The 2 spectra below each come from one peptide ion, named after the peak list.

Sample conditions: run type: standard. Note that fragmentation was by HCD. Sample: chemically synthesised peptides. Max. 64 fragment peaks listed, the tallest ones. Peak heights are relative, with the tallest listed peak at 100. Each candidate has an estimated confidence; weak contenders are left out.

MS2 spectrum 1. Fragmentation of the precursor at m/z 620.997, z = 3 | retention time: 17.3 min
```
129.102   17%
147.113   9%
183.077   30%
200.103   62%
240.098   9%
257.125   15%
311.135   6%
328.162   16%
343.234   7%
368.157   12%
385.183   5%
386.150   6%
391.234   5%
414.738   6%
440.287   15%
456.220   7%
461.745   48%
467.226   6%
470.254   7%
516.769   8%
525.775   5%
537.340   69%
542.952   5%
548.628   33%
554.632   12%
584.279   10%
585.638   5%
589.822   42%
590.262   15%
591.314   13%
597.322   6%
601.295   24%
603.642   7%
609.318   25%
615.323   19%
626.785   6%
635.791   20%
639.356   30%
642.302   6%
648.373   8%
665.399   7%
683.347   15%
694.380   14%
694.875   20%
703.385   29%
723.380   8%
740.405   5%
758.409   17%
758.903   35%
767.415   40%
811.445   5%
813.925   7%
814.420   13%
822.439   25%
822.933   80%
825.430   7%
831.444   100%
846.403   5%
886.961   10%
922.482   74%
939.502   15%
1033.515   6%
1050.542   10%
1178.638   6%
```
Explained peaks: y1 +K at 147.113, y3 +PV at 343.234, y4 +P at 440.287, y5 +P at 537.340, y6 +Q at 665.399, y7 +C[+57.0215] at 825.430, y8 +P at 922.482, y8^2 at 461.745, y9 +Q at 1050.542, y9^2 at 525.775, y10 +K at 1178.638, y10^2 at 589.822, y11^2 +V at 639.356, y12^2 +Q at 703.385, y13^2 +Q at 767.415, y14^2 +Q at 831.444, y14^3 at 554.632, y15^3 +Q at 597.322, b2 +AQ at 200.103, b3 +Q at 328.162, b4 +Q at 456.220, b5 +Q at 584.279, b6 +V at 683.347, b7 +K at 811.445, b8 +Q at 939.502, b8^2 at 470.254, y1-H2O at 129.102, y6-NH3 at 648.373, y9-NH3 at 1033.515, y12-NH3^2 at 694.875, y13-NH3^2 at 758.903, y14-NH3^2 at 822.933, y15-NH3^2 at 886.961, b2-NH3 at 183.077, b3-NH3 at 311.135, parent-NH3^3 at 615.323, internal-QQ at 257.125, internal-QQQ at 385.183, internal-QPC[+57.0215] at 386.150, internal-PPPV at 391.234
ID: AQQQQVKQPC[+57.0215]QPPPVK (0.99)
Matched intensity: 76%

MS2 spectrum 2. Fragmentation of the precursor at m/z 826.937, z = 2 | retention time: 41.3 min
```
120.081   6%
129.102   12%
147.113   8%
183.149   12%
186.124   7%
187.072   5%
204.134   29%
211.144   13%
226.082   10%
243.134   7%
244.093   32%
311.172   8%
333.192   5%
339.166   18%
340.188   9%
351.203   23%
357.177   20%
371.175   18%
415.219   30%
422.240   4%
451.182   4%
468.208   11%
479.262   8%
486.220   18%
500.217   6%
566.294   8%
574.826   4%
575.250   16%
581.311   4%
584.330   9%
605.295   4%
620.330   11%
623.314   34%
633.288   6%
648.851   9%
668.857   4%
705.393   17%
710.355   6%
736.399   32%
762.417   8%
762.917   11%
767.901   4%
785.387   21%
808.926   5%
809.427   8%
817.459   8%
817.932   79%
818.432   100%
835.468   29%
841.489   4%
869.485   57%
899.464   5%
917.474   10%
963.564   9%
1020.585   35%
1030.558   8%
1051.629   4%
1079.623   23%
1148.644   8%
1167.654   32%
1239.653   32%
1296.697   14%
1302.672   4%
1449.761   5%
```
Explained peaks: y1 +K at 147.113, y2 +G at 204.134, y3 +F at 351.203, y4 +A at 422.240, y5 +G at 479.262, y6 +S at 566.294, y7 +G at 623.314, y8 +L at 736.399, y9 +V at 835.468, y10 +K at 963.564, y11 +G at 1020.585, y12 +F at 1167.654, y12^2 at 584.330, y13 +E at 1296.697, y13^2 at 648.851, y14^2 +L at 705.393, y15^2 +N at 762.417, b2 +EN at 244.093, b3 +L at 357.177, b4 +E at 486.220, b5 +F at 633.288, b8 +GKV at 917.474, b9 +L at 1030.558, b13 at 1302.672, y1-H2O at 129.102, y2-H2O at 186.124, y3-H2O at 333.192, y9-H2O at 817.459, b2-H2O at 226.082, b3-H2O at 339.166, b4-H2O at 468.208, b8-H2O at 899.464, a5 at 605.295, parent-H2O^2 at 817.932, internal-LE at 243.134, F immonium at 120.081, y15^2 13C at 762.917, parent-H2O^2 13C at 818.432
ID: ENLEFGKVLGSGAFGK (0.99)
Matched intensity: 68%